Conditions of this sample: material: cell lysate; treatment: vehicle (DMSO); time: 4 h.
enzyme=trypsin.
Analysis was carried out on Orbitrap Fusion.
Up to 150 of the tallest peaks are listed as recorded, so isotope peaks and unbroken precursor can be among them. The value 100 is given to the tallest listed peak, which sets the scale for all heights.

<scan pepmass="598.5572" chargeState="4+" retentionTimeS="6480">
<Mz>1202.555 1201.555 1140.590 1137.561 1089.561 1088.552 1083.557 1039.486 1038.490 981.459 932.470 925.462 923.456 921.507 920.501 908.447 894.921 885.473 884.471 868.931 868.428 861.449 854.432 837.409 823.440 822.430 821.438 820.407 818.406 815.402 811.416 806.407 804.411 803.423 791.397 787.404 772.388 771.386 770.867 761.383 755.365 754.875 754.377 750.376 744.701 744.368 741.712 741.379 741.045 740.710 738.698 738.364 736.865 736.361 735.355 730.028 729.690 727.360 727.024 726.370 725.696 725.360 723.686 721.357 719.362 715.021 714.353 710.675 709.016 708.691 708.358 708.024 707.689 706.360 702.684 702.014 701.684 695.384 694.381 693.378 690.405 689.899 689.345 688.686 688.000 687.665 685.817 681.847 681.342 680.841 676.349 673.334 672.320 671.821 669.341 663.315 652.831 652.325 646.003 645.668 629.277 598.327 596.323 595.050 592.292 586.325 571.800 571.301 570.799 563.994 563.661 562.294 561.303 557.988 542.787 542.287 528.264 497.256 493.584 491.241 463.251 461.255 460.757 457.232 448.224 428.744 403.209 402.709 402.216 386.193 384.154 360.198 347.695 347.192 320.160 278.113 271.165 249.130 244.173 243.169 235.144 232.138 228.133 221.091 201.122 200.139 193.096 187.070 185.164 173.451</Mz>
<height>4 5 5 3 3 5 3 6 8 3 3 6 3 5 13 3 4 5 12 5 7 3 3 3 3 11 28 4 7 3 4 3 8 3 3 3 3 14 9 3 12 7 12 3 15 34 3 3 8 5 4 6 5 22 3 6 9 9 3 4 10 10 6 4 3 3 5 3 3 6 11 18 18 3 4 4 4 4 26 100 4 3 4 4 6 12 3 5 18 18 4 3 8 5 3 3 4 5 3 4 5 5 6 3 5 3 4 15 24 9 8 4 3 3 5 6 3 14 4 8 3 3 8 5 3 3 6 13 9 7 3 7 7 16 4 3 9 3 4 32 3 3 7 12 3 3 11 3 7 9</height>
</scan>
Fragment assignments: no assignments
Call: no peptide assigned
Neutral mass: 2390.200 Da